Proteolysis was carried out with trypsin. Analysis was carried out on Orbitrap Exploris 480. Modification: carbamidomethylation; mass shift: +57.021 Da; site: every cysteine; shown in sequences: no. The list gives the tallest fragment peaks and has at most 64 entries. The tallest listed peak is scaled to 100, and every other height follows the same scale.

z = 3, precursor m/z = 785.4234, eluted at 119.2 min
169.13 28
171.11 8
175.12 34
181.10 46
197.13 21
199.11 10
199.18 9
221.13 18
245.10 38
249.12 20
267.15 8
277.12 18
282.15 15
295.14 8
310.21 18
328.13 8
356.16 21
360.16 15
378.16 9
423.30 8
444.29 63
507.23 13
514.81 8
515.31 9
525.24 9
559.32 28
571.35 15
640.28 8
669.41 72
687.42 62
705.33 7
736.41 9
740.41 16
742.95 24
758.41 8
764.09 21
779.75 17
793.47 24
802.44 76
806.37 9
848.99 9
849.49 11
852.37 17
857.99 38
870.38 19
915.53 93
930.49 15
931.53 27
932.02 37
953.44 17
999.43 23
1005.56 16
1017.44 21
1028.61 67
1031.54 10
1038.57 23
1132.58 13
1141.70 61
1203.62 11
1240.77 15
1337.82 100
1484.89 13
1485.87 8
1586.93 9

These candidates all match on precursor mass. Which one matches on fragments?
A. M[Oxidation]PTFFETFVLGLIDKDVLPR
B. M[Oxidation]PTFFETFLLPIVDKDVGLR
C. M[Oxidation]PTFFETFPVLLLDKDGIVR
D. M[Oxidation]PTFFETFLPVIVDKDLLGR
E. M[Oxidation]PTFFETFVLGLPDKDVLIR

C: M[Oxidation]PTFFETFPVLLLDKDGIVR. Series b and y, matched ions: 12 for A, 16 for B, 22 for C, 15 for D and 12 for E.

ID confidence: 99%
Fragment matches:
1337.82 y12
915.53 y8
802.44 y7
669.41 y12++
1028.61 y9
444.29 y4
687.42 y6
1141.70 y10
181.10 b2-CH4SO
245.10 b2
857.99 y15++
175.12 y1
559.32 y5
169.13 internal-PV-CO
931.53 y16++
793.47 y14++
742.95 y13++
999.43 b8-H2O
197.13 internal-PV
764.09 prec-CH4SO+++
1017.44 b8
249.12 internal-TF
870.38 b7
221.13 internal-TF-CO
277.12 internal-FE
310.21 internal-PVL
779.75 prec-NH3+++
953.44 b8-CH4SO
1240.77 y11
282.15 b3-CH4SO
571.35 y10++
360.16 internal-FET-H2O
1484.89 y13
849.49 y15-H2O++ M+1
199.11 internal-PT
378.16 internal-FET
515.31 y9++ M+1
525.24 internal-TFFE
806.37 b7-CH4SO
848.99 y15-H2O++
736.41 y19+++
328.13 b3-H2O
514.81 y9++
640.28 b5
267.15 internal-FF-CO
295.14 internal-FF
171.11 internal-GI
423.30 internal-PVLL
705.33 b6-CH4SO